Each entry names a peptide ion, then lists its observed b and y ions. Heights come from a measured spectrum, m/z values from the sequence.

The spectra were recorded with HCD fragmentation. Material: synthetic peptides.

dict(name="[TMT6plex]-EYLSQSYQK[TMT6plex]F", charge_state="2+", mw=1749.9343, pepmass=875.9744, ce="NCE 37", mzs=[359.213, 522.276, 523.344, 635.360, 651.403, 722.392, 793.435, 814.466, 850.451, 901.498, 937.483, 1029.557, 1100.546, 1116.589, 1228.605, 1229.673, 1392.736], intensities=[0.990, 1.000, 0.490, 0.660, 0.360, 0.420, 0.190, 0.310, 0.450, 0.450, 0.380, 0.170, 0.200, 0.450, 0.220, 0.210, 0.200], ion=["b1", "b2", "y2", "b3", "y3", "b4", "b9²⁺", "y4", "b5", "y5", "b6", "y6", "b7", "y7", "b8", "y8", "y9"])

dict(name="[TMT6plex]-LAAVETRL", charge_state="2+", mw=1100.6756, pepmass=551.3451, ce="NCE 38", mzs=[132.102, 288.203, 343.254, 389.251, 414.291, 485.328, 485.798, 584.397, 617.362, 688.399, 713.440, 759.436, 814.487], intensities=[0.130, 0.060, 0.510, 1.000, 0.370, 0.590, 0.260, 0.630, 0.050, 0.150, 0.990, 0.550, 0.130], ion=["y1", "y2", "b1", "y3", "b2", "b3", "b7²⁺", "b4", "y5", "y6", "b5", "y7", "b6"])

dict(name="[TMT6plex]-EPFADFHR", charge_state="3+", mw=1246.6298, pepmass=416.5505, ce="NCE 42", mzs=[156.593, 175.119, 230.127, 312.178, 359.213, 456.266, 459.246, 574.273, 603.334, 645.310, 789.398], intensities=[0.060, 0.390, 0.040, 0.170, 1.000, 0.500, 0.270, 0.100, 0.140, 0.080, 0.020], ion=["y2²⁺", "y1", "y3²⁺", "y2", "b1", "b2", "y3", "y4", "b3", "y5", "b5"])

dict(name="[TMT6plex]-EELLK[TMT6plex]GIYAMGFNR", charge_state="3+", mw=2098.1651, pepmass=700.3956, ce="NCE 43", mzs=[175.119, 289.162, 359.213, 436.230, 488.255, 493.252, 536.344, 564.855, 601.339, 621.397, 624.292, 693.382, 695.329, 702.929, 714.424, 738.447, 749.924, 803.968, 806.466, 832.478, 858.393, 870.987, 963.034, 1028.498], intensities=[1.000, 0.110, 0.570, 0.070, 0.920, 0.230, 0.350, 0.760, 0.680, 0.610, 0.140, 0.130, 0.240, 0.640, 0.310, 0.440, 0.110, 0.100, 0.110, 0.180, 0.290, 0.160, 0.100, 0.360], ion=["y1", "y2", "b1", "y3", "b2", "y4", "b5²⁺", "b6²⁺", "b3", "b7²⁺", "y5", "y10²⁺", "y6", "b8²⁺", "b4", "b9²⁺", "y11²⁺", "b10²⁺", "y12²⁺", "b11²⁺", "y7", "y13²⁺", "b13²⁺", "y9"])

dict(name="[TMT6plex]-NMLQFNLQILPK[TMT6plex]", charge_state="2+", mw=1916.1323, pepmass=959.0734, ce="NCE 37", mzs=[344.213, 376.276, 473.328, 475.254, 586.413, 588.338, 699.497, 716.396, 827.555, 863.465, 977.508, 1054.682, 1090.592, 1218.650, 1331.734, 1444.818], intensities=[0.130, 0.350, 1.000, 0.270, 0.240, 0.270, 0.050, 0.340, 0.050, 0.150, 0.230, 0.050, 0.160, 0.240, 0.140, 0.100], ion=["b1", "y1", "y2", "b2", "y3", "b3", "y4", "b4", "y5", "b5", "b6", "y7", "b7", "b8", "b9", "b10"])